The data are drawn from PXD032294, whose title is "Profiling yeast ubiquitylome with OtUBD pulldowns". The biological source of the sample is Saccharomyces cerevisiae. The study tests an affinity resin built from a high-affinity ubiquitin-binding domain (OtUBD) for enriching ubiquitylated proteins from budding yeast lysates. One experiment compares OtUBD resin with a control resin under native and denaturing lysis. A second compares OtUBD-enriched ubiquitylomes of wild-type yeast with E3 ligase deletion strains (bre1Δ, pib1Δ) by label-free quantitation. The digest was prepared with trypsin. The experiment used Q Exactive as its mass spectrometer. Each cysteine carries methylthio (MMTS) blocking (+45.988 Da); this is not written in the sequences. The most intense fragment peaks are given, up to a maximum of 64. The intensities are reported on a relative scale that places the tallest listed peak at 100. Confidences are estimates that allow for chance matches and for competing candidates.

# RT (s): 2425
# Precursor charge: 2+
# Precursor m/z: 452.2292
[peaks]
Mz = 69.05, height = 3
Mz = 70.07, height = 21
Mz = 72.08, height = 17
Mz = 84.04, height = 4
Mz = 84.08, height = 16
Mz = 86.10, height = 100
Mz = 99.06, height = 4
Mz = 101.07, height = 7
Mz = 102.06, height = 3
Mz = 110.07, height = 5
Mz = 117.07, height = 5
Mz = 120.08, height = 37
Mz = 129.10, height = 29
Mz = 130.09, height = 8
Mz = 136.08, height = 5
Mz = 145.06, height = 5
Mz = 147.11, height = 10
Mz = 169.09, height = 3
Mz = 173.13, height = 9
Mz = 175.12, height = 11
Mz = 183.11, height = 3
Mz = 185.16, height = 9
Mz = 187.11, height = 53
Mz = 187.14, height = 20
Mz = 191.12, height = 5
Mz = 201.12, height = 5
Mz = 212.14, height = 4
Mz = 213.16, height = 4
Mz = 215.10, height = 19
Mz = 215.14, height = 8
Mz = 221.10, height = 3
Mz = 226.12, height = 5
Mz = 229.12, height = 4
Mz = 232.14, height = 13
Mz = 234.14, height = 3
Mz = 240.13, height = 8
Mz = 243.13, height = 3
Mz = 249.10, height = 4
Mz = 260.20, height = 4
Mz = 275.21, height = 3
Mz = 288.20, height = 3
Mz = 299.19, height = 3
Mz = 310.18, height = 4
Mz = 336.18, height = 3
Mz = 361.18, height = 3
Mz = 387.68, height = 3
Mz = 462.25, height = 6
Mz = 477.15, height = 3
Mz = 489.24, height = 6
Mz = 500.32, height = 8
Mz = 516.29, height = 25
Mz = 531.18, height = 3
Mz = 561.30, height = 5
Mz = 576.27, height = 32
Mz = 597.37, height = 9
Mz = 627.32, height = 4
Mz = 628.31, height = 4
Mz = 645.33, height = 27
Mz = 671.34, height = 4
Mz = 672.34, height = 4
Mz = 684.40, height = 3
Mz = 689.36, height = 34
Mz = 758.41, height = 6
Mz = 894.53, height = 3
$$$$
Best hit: DVLSQEGR
Reliability: very strong
Modified residues: none
Formula: C36H62N12O15
Matched intensity: 50%
Cleavages seen: 6 of 7
Protein match: Serine/threonine-protein kinase SCH9 (SCH9, P11792)
Position in protein: 634-641
Organism: Saccharomyces cerevisiae
Observed mass: 902.444 Da
Ion assignments: {"72.08": "V immonium", "84.04": "E-H2O immonium", "86.10": "L/I immonium", "101.07": "Q immonium", "102.06": "E immonium", "173.13": "int(LS-CO)", "175.12": "y1", "183.11": "int(LS-H2O)", "185.16": "int(VL-CO)", "187.11": "a2", "201.12": "int(LS)", "213.16": "int(VL)", "215.10": "b2", "232.14": "y2", "310.18": "b3-H2O", "336.18": "y6-H2O^2+", "361.18": "y3", "489.24": "y4", "576.27": "y5", "671.34": "y6-H2O", "672.34": "y6-NH3", "689.36": "y6"}